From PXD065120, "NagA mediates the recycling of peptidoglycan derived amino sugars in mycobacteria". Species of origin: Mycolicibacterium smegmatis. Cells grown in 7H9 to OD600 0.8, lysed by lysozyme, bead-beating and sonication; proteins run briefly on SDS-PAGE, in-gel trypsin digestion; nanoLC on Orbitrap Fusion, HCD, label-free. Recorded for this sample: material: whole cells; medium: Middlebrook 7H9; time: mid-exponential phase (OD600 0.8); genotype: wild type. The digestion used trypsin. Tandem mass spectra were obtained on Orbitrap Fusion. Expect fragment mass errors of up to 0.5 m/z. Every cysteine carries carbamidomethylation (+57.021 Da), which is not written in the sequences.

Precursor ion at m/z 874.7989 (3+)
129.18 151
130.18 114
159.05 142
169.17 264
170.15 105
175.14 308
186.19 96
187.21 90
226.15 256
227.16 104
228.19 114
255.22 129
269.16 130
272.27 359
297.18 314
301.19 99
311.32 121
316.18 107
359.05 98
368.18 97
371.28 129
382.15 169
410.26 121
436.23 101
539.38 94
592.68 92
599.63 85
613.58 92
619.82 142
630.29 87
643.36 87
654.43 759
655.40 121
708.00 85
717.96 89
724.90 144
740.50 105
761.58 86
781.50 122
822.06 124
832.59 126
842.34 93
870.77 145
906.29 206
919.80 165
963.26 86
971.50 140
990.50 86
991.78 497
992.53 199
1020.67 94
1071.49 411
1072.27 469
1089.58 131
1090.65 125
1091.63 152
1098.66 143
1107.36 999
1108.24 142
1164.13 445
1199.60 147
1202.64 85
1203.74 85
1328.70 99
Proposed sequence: AGPALACGNAFILKPSERDPSVPVR
Confidence in the match: high, 99%
Precursor mass error: +0.0 ppm
Intensity explained: 45%
Species: Mycolicibacterium smegmatis
Precursor neutral mass: 2621.375 Da
Order not shown by the fragments: A1-G2, F11-I12, L13-D19, P20-V22, P23-V24
Fragment matches:
129.18 151 b2
130.18 114 unassigned
159.05 142 unassigned
169.17 264 unassigned
170.15 105 unassigned
175.14 308 y1
186.19 96 y3^2
187.21 90 unassigned
226.15 256 b3
227.16 104 unassigned
228.19 114 unassigned
255.22 129 unassigned
269.16 130 a4
272.27 359 unassigned
297.18 314 b4
301.19 99 unassigned
311.32 121 unassigned
316.18 107 unassigned
359.05 98 unassigned
368.18 97 unassigned
371.28 129 y3
382.15 169 unassigned
410.26 121 b5
436.23 101 unassigned
539.38 94 y5-H2O
592.68 92 unassigned
599.63 85 unassigned
613.58 92 unassigned
619.82 142 y11^2 or b13-H2O^2
630.29 87 unassigned
643.36 87 unassigned
654.43 759 y6
655.40 121 y6+i
708.00 85 unassigned
717.96 89 unassigned
724.90 144 unassigned
740.50 105 y13^2
761.58 86 unassigned
781.50 122 unassigned
822.06 124 unassigned
832.59 126 unassigned
842.34 93 unassigned
870.77 145 y15^2
906.29 206 y16^2
919.80 165 unassigned
963.26 86 y17^2
971.50 140 unassigned
990.50 86 unassigned
991.78 497 y18^2
992.53 199 unassigned
1020.67 94 unassigned
1071.49 411 y19^2
1072.27 469 unassigned
1089.58 131 unassigned
1090.65 125 unassigned
1091.63 152 unassigned
1098.66 143 unassigned
1107.36 999 y20^2
1108.24 142 unassigned
1164.13 445 unassigned
1199.60 147 unassigned
1202.64 85 unassigned
1203.74 85 unassigned
1328.70 99 unassigned